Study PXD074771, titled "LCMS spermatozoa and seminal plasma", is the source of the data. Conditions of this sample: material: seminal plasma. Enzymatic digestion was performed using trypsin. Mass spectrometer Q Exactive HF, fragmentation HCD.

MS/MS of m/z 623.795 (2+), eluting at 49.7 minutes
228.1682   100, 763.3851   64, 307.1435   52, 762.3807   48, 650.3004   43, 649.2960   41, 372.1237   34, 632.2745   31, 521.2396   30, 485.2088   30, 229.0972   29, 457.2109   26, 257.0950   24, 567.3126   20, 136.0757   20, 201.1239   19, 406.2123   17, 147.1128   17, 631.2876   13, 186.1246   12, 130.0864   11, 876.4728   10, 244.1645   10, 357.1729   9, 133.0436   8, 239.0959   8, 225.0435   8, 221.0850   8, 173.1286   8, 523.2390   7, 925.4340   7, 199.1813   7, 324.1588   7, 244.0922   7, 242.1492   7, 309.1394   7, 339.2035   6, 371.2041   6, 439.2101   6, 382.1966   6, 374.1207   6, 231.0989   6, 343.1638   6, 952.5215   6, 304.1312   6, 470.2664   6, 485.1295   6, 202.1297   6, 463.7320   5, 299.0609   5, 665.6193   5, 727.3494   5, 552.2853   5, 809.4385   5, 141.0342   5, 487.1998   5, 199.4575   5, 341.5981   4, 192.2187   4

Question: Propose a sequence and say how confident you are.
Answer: C[Pyro-carbamidomethyl]LDLLQDVC[Carbamidomethyl]K (very likely)

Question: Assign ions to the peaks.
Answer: 130.0864 = y_1-NH3, 133.0436 = imm C(cam), 147.1128 = y_1, 229.0972 = a_2, 242.1492 = int LQ, 244.0922 = int QD, 257.0950 = b_2, 307.1435 = y_2, 343.1638 = int QDV, 372.1237 = b_3, 406.2123 = y_3, 457.2109 = a_4, 485.2088 = b_4, 521.2396 = y_4, 552.2853 = y_9^2, 631.2876 = y_5-H2O, 632.2745 = y_5-NH3, 649.2960 = y_5, 762.3807 = y_6